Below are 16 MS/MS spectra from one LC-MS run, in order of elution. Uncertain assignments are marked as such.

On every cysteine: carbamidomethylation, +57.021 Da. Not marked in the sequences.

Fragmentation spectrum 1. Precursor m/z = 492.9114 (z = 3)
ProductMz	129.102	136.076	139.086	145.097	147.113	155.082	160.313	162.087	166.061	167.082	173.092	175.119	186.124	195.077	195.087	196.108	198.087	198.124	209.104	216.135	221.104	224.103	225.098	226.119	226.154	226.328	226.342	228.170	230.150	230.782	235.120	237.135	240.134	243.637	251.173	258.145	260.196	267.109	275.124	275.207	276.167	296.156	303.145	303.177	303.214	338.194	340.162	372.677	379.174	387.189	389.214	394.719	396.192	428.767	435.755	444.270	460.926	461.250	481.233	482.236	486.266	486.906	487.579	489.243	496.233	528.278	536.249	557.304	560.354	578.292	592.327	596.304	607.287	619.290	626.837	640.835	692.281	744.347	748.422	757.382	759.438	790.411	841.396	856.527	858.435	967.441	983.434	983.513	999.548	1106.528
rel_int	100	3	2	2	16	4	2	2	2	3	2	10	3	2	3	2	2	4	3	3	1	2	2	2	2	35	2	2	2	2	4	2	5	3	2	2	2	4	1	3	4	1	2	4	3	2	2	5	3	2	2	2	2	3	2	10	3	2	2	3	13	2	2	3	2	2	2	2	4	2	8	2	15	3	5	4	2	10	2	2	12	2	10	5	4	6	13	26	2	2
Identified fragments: 129.10 y1-H2O; 147.11 y1; 173.09 b3^2; 198.12 b2-H2O; 216.14 b2; 243.64 y5^2; 258.15 y2-NH3; 387.19 b7-H2O^2; 389.21 y4; 396.19 b7^2; 482.24 b4; 486.27 y5; 486.91 precursor-H2O^3; 489.24 y10-H2O^2; 496.23 b9^2; 536.25 b10-NH3^2; 557.30 y6; 619.29 b5; 757.38 y8; 858.44 y9
Suggested sequence: SKEHHTAEAPGGQK - 99%
Species: Rattus norvegicus

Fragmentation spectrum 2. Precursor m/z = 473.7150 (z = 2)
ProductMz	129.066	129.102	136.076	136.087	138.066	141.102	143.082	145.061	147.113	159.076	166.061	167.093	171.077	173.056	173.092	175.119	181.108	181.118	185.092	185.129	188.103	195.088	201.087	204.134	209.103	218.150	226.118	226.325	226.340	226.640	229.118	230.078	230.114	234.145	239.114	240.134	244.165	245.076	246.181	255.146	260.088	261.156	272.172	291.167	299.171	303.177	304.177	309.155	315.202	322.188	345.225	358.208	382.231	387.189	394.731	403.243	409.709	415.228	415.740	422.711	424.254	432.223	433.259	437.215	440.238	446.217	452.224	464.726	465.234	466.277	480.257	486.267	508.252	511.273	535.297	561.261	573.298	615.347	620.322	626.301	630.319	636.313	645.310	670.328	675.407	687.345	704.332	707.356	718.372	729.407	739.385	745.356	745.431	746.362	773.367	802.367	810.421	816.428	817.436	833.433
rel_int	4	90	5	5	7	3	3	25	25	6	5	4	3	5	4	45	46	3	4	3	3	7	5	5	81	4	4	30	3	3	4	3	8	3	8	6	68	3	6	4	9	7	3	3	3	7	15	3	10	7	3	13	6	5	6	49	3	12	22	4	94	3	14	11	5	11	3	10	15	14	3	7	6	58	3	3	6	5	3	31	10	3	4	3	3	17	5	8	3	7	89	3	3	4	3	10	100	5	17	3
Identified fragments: 129.10 y1-H2O; 145.06 b2; 147.11 y1; 204.13 y2; 260.09 b3; 261.16 y3; 358.21 y4; 415.23 y5; 486.27 y6; 573.30 y7; 630.32 y8; 687.35 y9; 802.37 y10
Suggested sequence: SGDGGSAGPGGK - 90%
Species: Rattus norvegicus
Probable co-eluting peptide: HALDAHQR, 2+, precursor 474.24. Ions: 175.12 y1; 209.10 b2; 303.18 y2; 322.19 b3; 437.22 b4; 440.24 y3; 508.25 b5; 511.27 y4; 626.30 y5; 645.31 b6; 739.39 y6; 773.37 b7; 810.42 y7

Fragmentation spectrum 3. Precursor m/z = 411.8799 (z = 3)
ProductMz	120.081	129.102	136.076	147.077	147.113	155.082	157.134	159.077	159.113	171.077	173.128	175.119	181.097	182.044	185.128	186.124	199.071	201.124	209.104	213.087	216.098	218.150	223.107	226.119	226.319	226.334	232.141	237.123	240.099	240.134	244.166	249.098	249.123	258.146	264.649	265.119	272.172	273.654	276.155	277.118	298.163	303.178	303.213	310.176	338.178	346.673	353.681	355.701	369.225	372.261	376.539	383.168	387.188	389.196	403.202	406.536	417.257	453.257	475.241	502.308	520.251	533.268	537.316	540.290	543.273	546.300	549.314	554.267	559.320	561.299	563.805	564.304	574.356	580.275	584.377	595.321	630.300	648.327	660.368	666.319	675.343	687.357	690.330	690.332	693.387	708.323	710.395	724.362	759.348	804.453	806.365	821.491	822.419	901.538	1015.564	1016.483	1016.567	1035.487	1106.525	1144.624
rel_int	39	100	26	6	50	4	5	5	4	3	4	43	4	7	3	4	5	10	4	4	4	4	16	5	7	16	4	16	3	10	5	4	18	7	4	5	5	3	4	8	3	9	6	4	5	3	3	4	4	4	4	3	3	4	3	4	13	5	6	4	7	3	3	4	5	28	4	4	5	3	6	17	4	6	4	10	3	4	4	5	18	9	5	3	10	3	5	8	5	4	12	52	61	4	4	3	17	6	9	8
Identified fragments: 129.10 y1-H2O; 147.11 y1; 201.12 y2-NH3; 218.15 y2; 389.20 b3; 543.27 b5; 630.30 b6; 759.35 b7; 1016.48 b9
Suggested sequence: MRTPGSEKEAK - 90%
Species: Rattus norvegicus

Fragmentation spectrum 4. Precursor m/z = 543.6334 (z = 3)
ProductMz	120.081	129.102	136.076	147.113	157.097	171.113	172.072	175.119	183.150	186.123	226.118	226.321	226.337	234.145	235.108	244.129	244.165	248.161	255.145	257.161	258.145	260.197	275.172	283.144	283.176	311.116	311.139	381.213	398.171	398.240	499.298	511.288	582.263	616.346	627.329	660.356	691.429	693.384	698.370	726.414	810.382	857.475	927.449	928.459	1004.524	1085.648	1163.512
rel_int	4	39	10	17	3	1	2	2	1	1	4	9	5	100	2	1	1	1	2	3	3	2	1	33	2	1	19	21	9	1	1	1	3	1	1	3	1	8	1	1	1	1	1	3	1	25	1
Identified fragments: 129.10 y1-H2O; 147.11 y1; 226.12 b2-H2O; 244.13 b2; 258.15 y2-H2O; 616.35 y11^2; 660.36 y6; 693.38 y13^2; 857.48 y8-H2O; 1004.52 y9
Suggested sequence: DKPGKVESKPSVTEK - 90%
Species: Rattus norvegicus

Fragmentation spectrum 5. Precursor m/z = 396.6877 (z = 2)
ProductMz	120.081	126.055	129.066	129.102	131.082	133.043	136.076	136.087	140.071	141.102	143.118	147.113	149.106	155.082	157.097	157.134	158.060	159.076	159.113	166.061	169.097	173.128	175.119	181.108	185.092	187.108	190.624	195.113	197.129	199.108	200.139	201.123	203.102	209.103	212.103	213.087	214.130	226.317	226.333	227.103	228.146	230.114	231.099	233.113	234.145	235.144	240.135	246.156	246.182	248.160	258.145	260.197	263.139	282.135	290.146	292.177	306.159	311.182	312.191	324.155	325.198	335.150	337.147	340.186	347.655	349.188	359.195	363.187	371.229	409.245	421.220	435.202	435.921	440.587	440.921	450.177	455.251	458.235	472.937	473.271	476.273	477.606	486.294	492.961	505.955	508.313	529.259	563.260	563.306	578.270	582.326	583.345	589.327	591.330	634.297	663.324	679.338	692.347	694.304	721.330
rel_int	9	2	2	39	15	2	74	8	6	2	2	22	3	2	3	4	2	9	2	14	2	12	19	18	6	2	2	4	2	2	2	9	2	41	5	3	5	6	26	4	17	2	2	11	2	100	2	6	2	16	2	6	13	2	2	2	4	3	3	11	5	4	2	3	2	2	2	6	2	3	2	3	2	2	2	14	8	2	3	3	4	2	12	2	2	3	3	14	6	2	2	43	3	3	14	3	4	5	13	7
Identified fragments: 131.08 a2; 133.04 Imm-C(cam); 159.08 b2; 175.12 y1; 212.10 b3-H2O; 230.11 b3; 282.14 y4^2; 290.15 y2; 450.18 y3; 563.26 y4; 634.30 y5; 721.33 y6
Suggested sequence: ASALCDR - 90%

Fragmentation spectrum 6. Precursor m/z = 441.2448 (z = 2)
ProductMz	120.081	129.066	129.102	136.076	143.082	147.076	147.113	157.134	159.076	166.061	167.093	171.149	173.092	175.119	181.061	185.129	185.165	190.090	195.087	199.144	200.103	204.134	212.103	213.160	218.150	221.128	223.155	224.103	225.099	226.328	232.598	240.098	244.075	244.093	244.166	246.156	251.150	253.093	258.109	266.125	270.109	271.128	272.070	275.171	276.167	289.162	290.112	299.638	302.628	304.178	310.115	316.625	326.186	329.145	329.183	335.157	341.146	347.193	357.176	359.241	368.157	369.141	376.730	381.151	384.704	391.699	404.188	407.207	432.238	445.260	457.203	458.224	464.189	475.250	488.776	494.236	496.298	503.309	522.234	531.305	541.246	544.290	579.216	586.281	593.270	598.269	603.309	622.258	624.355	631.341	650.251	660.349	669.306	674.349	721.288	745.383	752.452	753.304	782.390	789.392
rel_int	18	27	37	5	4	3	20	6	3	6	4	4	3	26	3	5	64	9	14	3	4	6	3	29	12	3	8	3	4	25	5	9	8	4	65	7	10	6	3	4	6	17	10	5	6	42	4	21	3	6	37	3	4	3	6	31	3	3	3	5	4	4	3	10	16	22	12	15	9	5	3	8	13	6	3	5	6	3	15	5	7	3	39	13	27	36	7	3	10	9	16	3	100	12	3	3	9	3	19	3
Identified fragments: 129.10 y1-H2O; 147.11 y1; 204.13 y2; 223.16 a2; 251.15 b2; 275.17 y3; 384.70 y7^2; 432.24 precursor-H2O^2; 494.24 b4; 631.34 y6; 660.35 b6-H2O
Suggested sequence: LHDQLAGK - 90%
Species: Rattus norvegicus
Probable co-eluting peptide: HGDPGDAAQQEAK, 3+, precursor 441.87. Ions: 195.09 b2; 218.15 y2; 310.12 b3; 347.19 y3; 464.19 b5; 475.25 y4; 579.22 b6; 603.31 y5; 650.25 b7; 674.35 y6; 721.29 b8; 745.38 y7

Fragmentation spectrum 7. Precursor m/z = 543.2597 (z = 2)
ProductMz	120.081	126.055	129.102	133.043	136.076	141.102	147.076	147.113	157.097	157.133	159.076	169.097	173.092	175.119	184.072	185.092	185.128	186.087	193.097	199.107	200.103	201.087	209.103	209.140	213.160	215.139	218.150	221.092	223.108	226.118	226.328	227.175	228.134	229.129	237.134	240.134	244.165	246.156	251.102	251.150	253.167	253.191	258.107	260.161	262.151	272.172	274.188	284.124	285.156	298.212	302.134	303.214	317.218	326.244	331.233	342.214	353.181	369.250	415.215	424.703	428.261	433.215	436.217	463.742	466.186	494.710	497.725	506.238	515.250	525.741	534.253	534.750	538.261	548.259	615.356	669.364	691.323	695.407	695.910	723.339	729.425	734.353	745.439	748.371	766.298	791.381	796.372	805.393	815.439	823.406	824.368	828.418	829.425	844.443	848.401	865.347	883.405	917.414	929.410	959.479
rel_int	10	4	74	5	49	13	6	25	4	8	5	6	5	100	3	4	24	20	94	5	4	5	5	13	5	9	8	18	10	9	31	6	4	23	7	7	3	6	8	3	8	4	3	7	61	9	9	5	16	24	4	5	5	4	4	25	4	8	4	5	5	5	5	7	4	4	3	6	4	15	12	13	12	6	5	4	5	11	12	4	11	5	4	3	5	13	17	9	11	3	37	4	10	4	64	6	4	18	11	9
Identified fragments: 120.08 Imm-F; 136.08 Imm-Y; 175.12 y1; 193.10 a2; 221.09 b2; 262.15 y2; 424.70 y8-NH3^2; 433.22 y8^2; 506.24 y9-NH3^2; 534.25 precursor-H2O^2; 534.75 precursor-NH3^2; 538.26 y4; 548.26 b6; 734.35 y6-NH3; 791.38 y7-NH3; 796.37 a8; 824.37 b8; 848.40 y8-NH3
Suggested sequence: GYGGGRFESR - 90%
Species: Rattus norvegicus

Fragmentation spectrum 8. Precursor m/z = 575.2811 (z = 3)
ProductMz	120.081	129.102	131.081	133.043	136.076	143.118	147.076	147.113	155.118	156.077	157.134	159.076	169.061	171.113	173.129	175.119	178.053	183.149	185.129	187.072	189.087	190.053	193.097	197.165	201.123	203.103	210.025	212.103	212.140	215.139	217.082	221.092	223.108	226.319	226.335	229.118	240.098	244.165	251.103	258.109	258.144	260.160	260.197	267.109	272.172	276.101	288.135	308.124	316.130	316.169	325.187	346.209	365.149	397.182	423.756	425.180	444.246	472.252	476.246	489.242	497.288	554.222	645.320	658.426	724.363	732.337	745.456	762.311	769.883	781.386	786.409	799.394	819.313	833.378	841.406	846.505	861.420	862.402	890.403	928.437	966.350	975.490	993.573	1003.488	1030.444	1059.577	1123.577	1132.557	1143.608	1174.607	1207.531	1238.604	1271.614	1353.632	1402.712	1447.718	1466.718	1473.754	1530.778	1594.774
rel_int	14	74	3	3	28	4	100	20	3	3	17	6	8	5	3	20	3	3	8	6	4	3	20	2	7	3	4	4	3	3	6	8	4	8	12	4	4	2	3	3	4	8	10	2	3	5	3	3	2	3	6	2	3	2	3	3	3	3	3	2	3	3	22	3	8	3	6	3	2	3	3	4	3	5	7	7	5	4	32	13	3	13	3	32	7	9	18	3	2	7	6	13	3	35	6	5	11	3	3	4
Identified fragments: 129.10 y1-H2O; 147.11 y1; 159.08 a2; 169.06 b2-H2O; 187.07 b2; 240.10 b3-H2O; 258.11 b3; 260.20 y2; 1059.58 y9-CH4SO; 1123.58 y9; 1174.61 y10-CH4SO; 1238.60 y10; 1353.63 y11; 1402.71 y12-CH4SO; 1466.72 y12; 1473.75 y13-CH4SO; 1530.78 y14-CH4SO; 1594.77 y14
Suggested sequence: EGALDDTRDSEM(ox)KLK - 90%
Species: Rattus norvegicus

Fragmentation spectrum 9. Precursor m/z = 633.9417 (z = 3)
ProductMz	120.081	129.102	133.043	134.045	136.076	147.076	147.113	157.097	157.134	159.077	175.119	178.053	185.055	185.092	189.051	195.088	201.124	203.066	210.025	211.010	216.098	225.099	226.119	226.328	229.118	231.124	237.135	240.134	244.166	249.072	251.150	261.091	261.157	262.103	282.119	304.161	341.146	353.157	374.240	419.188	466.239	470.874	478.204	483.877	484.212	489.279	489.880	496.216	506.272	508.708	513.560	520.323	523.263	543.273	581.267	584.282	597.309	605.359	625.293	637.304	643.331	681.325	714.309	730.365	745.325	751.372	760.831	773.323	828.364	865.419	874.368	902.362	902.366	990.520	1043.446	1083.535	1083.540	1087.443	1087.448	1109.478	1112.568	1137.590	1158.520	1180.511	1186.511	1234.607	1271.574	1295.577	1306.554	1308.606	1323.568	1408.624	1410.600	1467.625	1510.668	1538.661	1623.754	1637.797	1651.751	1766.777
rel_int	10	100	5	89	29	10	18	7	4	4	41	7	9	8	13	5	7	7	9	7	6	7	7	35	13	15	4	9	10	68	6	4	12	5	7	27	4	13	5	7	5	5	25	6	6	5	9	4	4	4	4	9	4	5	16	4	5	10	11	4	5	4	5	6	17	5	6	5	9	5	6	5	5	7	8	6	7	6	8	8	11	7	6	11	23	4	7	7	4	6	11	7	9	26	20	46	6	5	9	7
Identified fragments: 134.05 y1; 136.08 Imm-Y; 203.07 a2; 216.10 int SGA; 249.07 y2; 282.12 int HSG; 341.15 b3-H2O; 353.16 int HSGA; 478.20 b4-H2O; 496.22 b4; 508.71 b9^2; 714.31 y7; 745.33 a7; 760.83 b15-H2O^2; 773.32 b7; 874.37 a8; 902.36 b8; 1087.44 b10; 1109.48 y11-H2O; 1158.52 a11; 1186.51 b11; 1295.58 a12; 1306.55 b12-NH3; 1323.57 b12; 1410.60 b13; 1467.63 b14; 1510.67 a15; 1538.66 b15; 1623.75 a16; 1651.75 b16; 1766.78 b17
Suggested sequence: DDKHGGYENAVHSGALDD - 99%
Species: Rattus norvegicus

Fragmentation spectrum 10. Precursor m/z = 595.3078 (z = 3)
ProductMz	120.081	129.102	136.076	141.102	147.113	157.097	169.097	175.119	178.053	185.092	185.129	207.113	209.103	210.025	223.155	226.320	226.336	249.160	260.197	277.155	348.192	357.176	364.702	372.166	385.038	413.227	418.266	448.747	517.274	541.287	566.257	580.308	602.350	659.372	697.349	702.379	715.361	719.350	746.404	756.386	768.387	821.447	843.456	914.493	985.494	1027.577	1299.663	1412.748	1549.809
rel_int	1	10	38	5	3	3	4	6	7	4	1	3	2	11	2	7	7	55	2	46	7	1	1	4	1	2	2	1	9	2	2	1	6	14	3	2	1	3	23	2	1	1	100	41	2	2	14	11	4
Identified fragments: 136.08 Imm-Y; 175.12 y1; 207.11 a2; 372.17 b3; 517.27 y14^3; 702.38 y6; 985.49 y9; 1299.66 y12; 1412.75 y13; 1549.81 y14
Suggested sequence: YAHLSARPADEIAVDR - 90%
Species: Rattus norvegicus

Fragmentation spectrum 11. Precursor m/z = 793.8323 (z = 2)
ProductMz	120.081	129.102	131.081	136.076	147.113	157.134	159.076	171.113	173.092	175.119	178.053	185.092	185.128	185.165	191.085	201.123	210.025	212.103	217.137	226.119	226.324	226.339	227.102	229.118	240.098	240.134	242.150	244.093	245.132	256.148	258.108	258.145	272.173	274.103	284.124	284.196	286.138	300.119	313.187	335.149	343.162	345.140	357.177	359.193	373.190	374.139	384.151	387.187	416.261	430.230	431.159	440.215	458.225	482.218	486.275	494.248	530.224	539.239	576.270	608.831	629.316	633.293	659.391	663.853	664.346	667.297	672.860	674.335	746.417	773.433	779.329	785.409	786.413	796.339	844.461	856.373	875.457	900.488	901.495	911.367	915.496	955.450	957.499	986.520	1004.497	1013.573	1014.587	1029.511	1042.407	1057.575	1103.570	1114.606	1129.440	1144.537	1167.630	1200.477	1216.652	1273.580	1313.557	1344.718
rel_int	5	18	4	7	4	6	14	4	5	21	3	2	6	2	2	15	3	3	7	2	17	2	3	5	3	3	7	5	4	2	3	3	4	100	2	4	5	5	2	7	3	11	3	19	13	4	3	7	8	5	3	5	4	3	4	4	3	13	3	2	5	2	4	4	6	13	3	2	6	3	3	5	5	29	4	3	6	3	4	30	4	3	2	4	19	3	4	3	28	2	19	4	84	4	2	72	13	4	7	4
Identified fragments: 120.08 Imm-F; 131.08 a2; 157.13 int IA-CO; 159.08 b2; 175.12 y1; 185.13 int IA; 201.12 int DI-CO; 229.12 int DI; 240.10 int EQ-H2O; 258.11 int EQ; 274.10 b3; 286.14 int GDI; 335.15 y2; 357.18 int GDIA; 359.19 a4; 387.19 b4; 430.23 a5; 440.22 b5-H2O; 458.23 b5; 482.22 y3; 539.24 y4; 667.30 y5; 796.34 y6; 911.37 y7; 1042.41 y8; 1129.44 y9; 1200.48 y10; 1313.56 y11
Suggested sequence: TGDIASMDEQGFCR - 99%

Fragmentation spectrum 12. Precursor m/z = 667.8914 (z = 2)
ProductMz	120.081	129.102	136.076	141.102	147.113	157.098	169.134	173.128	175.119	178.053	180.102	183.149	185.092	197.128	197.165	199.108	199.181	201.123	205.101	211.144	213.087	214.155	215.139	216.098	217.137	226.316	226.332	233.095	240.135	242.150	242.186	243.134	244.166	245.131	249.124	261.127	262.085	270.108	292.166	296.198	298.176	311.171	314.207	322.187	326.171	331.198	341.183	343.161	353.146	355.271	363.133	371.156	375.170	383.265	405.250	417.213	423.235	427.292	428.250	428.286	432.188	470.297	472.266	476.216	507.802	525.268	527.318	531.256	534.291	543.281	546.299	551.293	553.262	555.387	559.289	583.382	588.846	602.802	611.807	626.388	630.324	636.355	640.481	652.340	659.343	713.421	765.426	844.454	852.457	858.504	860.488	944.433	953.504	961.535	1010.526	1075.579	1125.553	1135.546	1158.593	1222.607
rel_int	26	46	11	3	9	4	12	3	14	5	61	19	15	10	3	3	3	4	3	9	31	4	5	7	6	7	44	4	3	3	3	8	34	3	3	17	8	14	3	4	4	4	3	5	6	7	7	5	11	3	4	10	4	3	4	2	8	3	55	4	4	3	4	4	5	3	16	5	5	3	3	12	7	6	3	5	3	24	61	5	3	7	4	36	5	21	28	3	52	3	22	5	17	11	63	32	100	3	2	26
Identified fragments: -
Suggested sequence: unknown
Some peaks fit a peptide that may have been co-isolated: LPDGTSLTQTFR, 2+, precursor 668.35. Ions: 175.12 y1; 211.14 b2; 322.19 y2; 326.17 b3; 423.24 y3; 551.29 y4; 652.34 y5; 765.43 y6; 852.46 y7; 953.50 y8; 1010.53 y9; 1125.55 y10; 1222.61 y11

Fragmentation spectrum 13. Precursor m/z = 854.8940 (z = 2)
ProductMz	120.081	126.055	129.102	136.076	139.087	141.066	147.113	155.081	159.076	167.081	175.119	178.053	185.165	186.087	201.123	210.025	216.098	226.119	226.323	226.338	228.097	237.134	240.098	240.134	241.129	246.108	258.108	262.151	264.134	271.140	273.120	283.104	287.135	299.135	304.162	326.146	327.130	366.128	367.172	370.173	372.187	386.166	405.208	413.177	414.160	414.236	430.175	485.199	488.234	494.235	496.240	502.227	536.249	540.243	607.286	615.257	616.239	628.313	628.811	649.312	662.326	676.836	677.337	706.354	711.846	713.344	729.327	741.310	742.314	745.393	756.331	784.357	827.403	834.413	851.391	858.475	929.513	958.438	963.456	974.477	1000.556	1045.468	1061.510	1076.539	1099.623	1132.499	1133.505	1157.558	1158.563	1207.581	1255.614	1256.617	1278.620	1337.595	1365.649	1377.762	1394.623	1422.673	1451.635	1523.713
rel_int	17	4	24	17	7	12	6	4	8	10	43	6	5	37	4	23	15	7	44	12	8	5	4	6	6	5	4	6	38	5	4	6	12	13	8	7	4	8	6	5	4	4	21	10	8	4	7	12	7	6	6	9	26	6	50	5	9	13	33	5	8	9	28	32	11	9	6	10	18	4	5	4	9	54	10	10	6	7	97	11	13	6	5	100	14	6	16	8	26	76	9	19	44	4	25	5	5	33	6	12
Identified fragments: 141.07 b2-H2O; 159.08 b2; 175.12 y1; 262.15 y2; 287.14 b3; 413.18 b5-H2O; 414.16 b5-NH3; 485.20 b6-NH3; 502.23 b6; 1207.58 y10; 1278.62 y11; 1422.67 y13
Suggested sequence: ASQSGALCDVSEELSR - 75%; else ASQGSALCDVSEELSR - 15%
The peaks leave doubt about the order of one residue pair.

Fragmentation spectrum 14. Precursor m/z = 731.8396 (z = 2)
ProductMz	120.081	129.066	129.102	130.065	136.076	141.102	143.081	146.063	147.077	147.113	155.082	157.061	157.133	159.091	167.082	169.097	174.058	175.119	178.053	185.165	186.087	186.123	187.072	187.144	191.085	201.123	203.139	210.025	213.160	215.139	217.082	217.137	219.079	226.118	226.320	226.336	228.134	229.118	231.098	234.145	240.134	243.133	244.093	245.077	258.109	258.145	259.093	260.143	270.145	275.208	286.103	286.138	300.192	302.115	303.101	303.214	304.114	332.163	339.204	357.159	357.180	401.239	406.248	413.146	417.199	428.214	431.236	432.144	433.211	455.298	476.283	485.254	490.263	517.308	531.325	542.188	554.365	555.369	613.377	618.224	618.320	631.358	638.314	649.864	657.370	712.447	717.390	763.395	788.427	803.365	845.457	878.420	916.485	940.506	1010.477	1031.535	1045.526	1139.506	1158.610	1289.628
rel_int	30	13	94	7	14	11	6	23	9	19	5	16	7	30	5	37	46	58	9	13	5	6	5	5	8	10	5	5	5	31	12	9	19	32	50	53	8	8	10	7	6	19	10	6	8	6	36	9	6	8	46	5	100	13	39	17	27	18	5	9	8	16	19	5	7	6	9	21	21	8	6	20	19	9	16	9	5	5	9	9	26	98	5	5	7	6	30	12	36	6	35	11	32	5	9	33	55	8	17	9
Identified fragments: 129.10 y1-H2O; 146.06 a1; 147.11 y1; 159.09 Imm-W; 174.06 b1; 275.21 y2; 303.10 b2; 357.16 int PQM; 406.25 y3; 432.14 b3; 485.25 int PQMK; 618.22 b4; 631.36 y5; 845.46 y7; 1031.54 y8; 1289.63 y10
Suggested sequence: (ac)-MEEWDVPQMKK - 99%
Species: Rattus norvegicus

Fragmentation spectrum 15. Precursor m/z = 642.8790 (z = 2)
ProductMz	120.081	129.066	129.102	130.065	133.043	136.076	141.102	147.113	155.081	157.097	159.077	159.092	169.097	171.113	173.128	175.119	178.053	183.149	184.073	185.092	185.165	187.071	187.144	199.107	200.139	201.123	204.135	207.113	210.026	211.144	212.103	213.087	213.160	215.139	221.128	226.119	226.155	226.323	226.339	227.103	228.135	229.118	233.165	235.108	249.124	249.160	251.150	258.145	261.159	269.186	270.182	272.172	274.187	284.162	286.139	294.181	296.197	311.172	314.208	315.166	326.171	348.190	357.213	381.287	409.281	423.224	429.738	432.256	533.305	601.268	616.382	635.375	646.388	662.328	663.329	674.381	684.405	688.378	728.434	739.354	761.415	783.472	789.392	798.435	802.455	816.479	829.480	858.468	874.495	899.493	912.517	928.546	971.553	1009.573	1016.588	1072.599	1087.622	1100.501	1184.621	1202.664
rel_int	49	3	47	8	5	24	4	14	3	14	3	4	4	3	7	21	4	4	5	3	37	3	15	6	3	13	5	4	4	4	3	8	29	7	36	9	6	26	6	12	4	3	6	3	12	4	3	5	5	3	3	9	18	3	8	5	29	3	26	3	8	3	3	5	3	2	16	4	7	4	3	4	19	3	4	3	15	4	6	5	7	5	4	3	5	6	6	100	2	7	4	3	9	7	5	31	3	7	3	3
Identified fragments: 175.12 y1; 185.17 a2; 213.16 b2; 258.15 int SVA; 296.20 b3-H2O; 314.21 b3; 326.17 int LPD; 409.28 b4-H2O; 429.74 y8^2; 432.26 y4; 533.31 y5; 646.39 y6; 761.42 y7; 858.47 y8; 971.55 y9; 1072.60 y10
Suggested sequence: LVTLPDITSVAR - 99%
Species: Rattus norvegicus
Probable co-eluting peptide: LYPEVPEILGR, 2+, precursor 643.36. Ions: 684.41 y6; 783.47 y7; 912.52 y8; 1009.57 y9

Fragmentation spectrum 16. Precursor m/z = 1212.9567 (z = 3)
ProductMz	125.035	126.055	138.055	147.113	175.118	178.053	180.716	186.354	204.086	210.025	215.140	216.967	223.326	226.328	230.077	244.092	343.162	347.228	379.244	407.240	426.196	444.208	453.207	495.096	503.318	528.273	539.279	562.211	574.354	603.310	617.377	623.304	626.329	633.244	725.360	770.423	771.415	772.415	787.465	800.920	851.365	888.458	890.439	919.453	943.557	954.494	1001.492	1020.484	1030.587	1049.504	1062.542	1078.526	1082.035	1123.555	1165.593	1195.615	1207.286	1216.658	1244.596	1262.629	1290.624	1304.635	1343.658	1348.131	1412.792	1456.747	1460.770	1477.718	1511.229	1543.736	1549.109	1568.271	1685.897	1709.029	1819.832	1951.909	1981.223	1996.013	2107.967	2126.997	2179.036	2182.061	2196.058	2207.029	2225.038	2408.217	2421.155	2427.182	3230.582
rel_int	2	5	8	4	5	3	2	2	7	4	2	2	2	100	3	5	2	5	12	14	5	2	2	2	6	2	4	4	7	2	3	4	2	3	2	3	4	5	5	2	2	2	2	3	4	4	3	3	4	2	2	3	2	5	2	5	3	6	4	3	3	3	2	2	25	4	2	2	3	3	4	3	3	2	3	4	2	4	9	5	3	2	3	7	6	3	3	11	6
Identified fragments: 147.11 y1; 215.14 y4-NH3^2; 347.23 y3; 379.24 a4; 407.24 b4; 503.32 y5; 574.35 y6; 617.38 b6; 626.33 int PVWSGV; 787.47 y8; 890.44 b16^2; 943.56 y10; 1001.49 b9; 1030.59 y11; 1062.54 y21^2; 1082.04 y22-H2O^2; 1207.29 precursor-NH3^3; 1216.66 y12; 1244.60 b11; 1343.66 b12; 1412.79 y14; 1456.75 b13; 1685.90 y17; 1951.91 b18; 2107.97 b20-H2O; 2207.03 b21-H2O; 2225.04 b21; 2421.16 b23; 3230.58 y31
Suggested sequence: LGVHPLSCHGWVLGEHGDSSVPVWSGVNVAGVSLK - 99%

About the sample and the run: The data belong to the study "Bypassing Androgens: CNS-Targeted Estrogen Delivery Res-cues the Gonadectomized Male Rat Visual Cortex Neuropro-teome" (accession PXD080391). The sample material stems from Rattus norvegicus. The study asks how androgen deprivation by orchiectomy changes the visual cortex proteome of male Brown Norway rats. It also tests whether brain-targeted estradiol delivery from DHED prodrug eye drops reverses these changes. The discovery comparison is intact (naive) versus orchiectomized rats, n=5 each; a second set compares orchiectomized rats given DHED or vehicle eye drops for 21 days. Digested with trypsin. Instrument | Orbitrap Exploris 480.